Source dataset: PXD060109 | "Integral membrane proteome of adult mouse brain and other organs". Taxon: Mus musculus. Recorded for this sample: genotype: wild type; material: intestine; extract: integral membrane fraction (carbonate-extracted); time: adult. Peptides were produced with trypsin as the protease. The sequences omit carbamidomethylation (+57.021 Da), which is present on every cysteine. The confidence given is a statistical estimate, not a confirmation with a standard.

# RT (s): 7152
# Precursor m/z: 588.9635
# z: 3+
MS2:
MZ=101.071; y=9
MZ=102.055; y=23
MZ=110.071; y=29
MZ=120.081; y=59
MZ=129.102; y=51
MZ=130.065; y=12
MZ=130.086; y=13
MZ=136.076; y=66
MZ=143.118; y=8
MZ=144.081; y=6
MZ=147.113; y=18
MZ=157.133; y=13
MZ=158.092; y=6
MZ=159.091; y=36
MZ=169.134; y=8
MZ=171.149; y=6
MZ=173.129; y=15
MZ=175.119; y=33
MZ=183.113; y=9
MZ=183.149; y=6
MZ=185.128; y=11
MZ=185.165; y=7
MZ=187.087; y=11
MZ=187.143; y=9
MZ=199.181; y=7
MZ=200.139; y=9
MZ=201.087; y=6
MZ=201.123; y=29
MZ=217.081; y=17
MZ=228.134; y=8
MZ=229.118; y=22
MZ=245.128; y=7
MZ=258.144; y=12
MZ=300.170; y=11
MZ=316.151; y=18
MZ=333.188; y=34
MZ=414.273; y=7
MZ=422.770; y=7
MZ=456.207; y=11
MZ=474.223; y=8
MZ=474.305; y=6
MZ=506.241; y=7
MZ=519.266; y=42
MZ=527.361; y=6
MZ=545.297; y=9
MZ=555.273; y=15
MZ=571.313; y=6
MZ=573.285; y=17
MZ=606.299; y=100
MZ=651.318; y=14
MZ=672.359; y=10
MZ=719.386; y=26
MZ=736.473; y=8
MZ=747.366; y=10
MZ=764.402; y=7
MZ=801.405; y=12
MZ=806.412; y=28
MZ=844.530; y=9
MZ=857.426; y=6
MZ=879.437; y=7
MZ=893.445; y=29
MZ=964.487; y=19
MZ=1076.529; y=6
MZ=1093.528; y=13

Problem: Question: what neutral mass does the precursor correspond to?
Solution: The m/z less the proton mass (1.00728), all multiplied by 3, is 1763.869 Da.

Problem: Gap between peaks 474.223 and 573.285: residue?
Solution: The step is 99.062; valine (V) has residue mass 99.068 and matches it.

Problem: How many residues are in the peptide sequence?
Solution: 17 amino acid residues.

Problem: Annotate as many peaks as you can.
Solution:
imm E 102.055
y1-NH3 158.092
imm W 159.091
int. LS-CO 173.129
y1 175.119
int. LS-H2O 183.113
int. EA 201.087
int. LS 201.123
int. SE 217.081
int. EV 229.118
b3 258.144
int. SEV 316.151
y3 333.188
b5-H2O 456.207
b5 474.223
y4 519.266
b6-H2O 555.273
b6 573.285
y5 606.299
b7 672.359
y6 719.386
b8 801.405
y7 806.412
y8 893.445
y9 964.487
y10 1093.528

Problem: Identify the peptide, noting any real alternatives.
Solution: SGLSEVVEASSLSWGTR, almost certain

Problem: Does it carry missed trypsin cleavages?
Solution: Zero missed sites.

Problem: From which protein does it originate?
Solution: Vesicle transport protein SFT2B (Sft2d2, Q8VD57), residues 17 to 33.